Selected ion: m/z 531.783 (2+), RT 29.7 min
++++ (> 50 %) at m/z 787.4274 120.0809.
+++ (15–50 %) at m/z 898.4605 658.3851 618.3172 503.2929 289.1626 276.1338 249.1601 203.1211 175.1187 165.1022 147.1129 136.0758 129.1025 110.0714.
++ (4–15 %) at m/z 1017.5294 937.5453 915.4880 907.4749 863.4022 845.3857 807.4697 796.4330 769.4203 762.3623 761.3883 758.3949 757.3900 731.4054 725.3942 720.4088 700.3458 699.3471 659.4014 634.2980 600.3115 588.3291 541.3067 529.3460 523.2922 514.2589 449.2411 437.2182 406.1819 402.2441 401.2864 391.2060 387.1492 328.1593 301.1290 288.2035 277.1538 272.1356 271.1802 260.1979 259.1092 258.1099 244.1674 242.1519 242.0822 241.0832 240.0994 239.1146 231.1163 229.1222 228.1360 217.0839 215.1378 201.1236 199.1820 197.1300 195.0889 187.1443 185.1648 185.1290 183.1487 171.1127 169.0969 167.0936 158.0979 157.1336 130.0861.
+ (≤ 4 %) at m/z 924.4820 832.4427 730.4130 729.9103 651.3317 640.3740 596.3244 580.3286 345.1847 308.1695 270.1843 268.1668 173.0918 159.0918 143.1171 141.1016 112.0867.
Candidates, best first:
#1 FQEEQLLR (secure, 99%)
Formula: C47H75N13O15
Matched intensity: 35%
Backbone bonds with an ion: 7 of 7
From protein: Trichohyalin (TCHH, A0A3Q1LZM5)
Taxon: Bos taurus
Neutral mass: 1061.551 Da
Residues the ladder does not order: none
Peaks accounted for:
- imm R-17, 112.0867
- imm F, 120.0809
- y1, 175.1187
- b2-17, 259.1092
- b2, 276.1338
- y2, 288.2035
- QEE internal, 387.1492
- y3, 401.2864
- y7-18^2, 449.2411
- y4, 529.3460
- y5-18, 640.3740
- y5, 658.3851
- y6-18, 769.4203
- y6, 787.4274
- y7-17, 898.4605
- y7, 915.4880

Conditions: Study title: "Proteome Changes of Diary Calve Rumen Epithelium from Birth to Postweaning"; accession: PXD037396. Material from Bos taurus was analysed. Experimental condition: strain: Holstein; material: rumen epithelium. enzyme=trypsin. Data were collected with HCD fragmentation on Q Exactive HF.